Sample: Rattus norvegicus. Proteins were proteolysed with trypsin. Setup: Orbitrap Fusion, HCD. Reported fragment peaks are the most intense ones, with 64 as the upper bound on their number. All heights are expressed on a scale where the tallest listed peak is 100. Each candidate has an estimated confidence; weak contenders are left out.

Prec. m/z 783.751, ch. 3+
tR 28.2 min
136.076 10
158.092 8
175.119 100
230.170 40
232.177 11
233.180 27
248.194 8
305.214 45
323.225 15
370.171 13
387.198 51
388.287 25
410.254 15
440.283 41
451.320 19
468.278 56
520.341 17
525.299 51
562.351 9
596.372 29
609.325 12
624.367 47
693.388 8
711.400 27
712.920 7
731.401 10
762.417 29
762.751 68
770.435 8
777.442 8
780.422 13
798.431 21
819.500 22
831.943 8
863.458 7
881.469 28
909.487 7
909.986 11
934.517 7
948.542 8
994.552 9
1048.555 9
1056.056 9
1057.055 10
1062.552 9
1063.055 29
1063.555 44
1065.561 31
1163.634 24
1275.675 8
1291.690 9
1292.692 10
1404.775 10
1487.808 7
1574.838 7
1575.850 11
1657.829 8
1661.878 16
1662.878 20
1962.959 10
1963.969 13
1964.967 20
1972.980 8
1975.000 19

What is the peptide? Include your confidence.
[TMTpro]-YGVSSM[Oxidation]IQSQEK[TMTpro]PDR
Assignment confidence: 99%

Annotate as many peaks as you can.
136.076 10 imm(Y)
158.092 8 y1-NH3
175.119 100 y1
230.170 40 unassigned
232.177 11 unassigned
233.180 27 unassigned
248.194 8 unassigned
305.214 45 cleaved tag
323.225 15 unassigned
370.171 13 y3-NH3
387.198 51 y3
388.287 25 unassigned
410.254 15 y4(2+)
440.283 41 a1
451.320 19 unassigned
468.278 56 b1
520.341 17 unassigned
525.299 51 b2
562.351 9 int(EK[TMTpro])
596.372 29 a3
609.325 12 unassigned
624.367 47 b3
693.388 8 b4-H2O
711.400 27 b4
712.920 7 unassigned
731.401 10 unassigned
762.417 29 parent-CH4SO(3+)
762.751 68 parent-CH4SO(3+) iso1
770.435 8 a5
777.442 8 int(SQEK[TMTpro])
780.422 13 b5-H2O
798.431 21 b5
819.500 22 y4
831.943 8 unassigned
863.458 7 unassigned
881.469 28 b6-CH4SO
909.487 7 unassigned
909.986 11 unassigned
934.517 7 unassigned
948.542 8 y5
994.552 9 b7-CH4SO
1048.555 9 unassigned
1056.056 9 unassigned
1057.055 10 unassigned
1062.552 9 unassigned
1063.055 29 unassigned
1063.555 44 unassigned
1065.561 31 unassigned
1163.634 24 y7
1275.675 8 unassigned
1291.690 9 y8
1292.692 10 y8 iso1
1404.775 10 y9
1487.808 7 y10-CH4SO
1574.838 7 y11-CH4SO
1575.850 11 y11-CH4SO iso1
1657.829 8 unassigned
1661.878 16 y12-CH4SO
1662.878 20 y12-CH4SO iso1
1962.959 10 unassigned
1963.969 13 unassigned
1964.967 20 unassigned
1972.980 8 unassigned
1975.000 19 unassigned

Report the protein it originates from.
Aspartate--tRNA ligase, cytoplasmic (Dars1, P15178), residues 29 to 43.